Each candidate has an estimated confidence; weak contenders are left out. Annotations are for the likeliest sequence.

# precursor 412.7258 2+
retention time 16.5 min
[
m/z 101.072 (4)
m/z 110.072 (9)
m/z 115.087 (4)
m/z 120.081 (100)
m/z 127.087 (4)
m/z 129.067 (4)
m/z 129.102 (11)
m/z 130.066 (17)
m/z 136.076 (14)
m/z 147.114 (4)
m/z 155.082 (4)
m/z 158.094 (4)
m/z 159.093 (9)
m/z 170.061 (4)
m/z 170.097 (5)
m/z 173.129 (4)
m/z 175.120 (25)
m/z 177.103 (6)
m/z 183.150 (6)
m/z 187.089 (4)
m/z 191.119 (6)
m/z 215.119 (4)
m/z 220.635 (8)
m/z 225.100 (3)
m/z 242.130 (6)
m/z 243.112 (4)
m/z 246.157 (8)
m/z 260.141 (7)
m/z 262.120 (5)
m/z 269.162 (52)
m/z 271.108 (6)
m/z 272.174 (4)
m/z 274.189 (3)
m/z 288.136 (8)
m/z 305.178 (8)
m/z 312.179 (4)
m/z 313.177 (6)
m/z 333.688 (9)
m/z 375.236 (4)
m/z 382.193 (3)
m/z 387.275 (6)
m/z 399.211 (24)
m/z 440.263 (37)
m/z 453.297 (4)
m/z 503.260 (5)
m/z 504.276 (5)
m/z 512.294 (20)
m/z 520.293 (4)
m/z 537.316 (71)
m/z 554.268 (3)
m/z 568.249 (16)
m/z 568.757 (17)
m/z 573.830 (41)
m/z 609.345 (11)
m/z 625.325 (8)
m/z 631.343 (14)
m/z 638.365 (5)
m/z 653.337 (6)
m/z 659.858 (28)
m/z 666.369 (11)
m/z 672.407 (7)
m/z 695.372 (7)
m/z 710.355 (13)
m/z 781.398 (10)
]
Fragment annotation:
y_1-NH3	158.094
imm. W	159.093
y_1	175.120
y_4++	220.635
a_2	260.141
y_5++	269.162
y_2	272.174
b_2	288.136
y_4	440.263
y_5-NH3	520.293
y_5	537.316
y_6	638.365
Rank 1: WTPPAPR
Certainty: 98%
Modified residues: none | Formula: C39H57N11O9 | Bonds covered: 5 of 6 | Neutral mass: 823.437 Da | Order not shown by the fragments: P4-A5

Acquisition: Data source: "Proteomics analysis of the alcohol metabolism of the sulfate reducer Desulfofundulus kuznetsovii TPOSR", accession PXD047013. The sample was obtained from Desulfofundulus sp. TPOSR. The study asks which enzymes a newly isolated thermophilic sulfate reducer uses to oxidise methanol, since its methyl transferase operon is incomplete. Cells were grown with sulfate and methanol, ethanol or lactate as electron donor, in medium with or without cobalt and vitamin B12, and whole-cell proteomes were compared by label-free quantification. Recorded for this sample: strain: TPOSR (DSM 110707); genome: GCF_011393055.1; material: cells; treatment: lactate (20 mM) as electron donor; time: mid-exponential phase. enzyme=trypsin. Acquisition: HCD on Orbitrap Exploris 480.